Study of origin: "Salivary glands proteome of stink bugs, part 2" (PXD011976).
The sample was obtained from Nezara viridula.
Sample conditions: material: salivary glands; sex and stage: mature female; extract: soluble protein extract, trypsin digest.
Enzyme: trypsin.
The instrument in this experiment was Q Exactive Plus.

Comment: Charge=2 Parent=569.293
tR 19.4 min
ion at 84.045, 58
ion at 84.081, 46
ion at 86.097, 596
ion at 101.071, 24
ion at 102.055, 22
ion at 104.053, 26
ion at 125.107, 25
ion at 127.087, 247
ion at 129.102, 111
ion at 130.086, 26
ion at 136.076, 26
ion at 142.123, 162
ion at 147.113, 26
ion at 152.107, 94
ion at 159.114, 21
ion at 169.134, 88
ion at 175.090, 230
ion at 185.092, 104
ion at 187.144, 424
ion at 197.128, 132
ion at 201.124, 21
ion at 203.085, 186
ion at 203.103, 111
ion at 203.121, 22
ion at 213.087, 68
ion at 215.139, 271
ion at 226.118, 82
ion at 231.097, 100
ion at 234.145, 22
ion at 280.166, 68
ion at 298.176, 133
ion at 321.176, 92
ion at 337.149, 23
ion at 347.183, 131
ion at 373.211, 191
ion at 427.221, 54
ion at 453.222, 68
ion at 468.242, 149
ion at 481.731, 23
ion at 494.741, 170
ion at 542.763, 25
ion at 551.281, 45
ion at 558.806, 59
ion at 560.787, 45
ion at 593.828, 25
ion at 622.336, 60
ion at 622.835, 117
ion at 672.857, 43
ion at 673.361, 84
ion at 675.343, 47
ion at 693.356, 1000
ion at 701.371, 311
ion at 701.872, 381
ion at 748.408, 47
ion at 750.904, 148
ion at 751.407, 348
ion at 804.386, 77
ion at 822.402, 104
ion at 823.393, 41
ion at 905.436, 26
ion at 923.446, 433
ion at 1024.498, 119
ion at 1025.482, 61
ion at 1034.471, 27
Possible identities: {"LTTEPQFSSK": 0.99}
Mods: none
Formula: C50H80N12O18
Bond coverage: 8 of 9
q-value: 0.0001
From protein: Pyruvate kinase (NEZAVI_LOCUS10826, A0A9P0MR38)
Residues: 149-158
Organism: Nezara viridula
Residues whose order the peaks leave open: P5-Q6
Labelled peaks:
y6: 693.356
immonium L/I: 86.097
y8: 923.446
a2: 187.144
b2: 215.139
y4: 468.242
b3-H2O: 298.176
b2-H2O: 197.128
y6^2+: 347.183
y9: 1024.498
internal-TT: 203.103
y1-H2O: 129.102
y7: 822.402
internal-TT-H2O: 185.092
internal-TE: 231.097
y3: 321.176
internal-PQ: 226.118
y7-H2O: 804.386
internal-TE-H2O: 213.087
y8-H2O^2+: 453.222
immonium E-H2O: 84.045
b4-H2O: 427.221
y6-H2O: 675.343
immonium K-NH3: 84.081
y1-NH3: 130.086
y1: 147.113
y8-H2O: 905.436
immonium Q: 101.071
y2: 234.145
immonium E: 102.055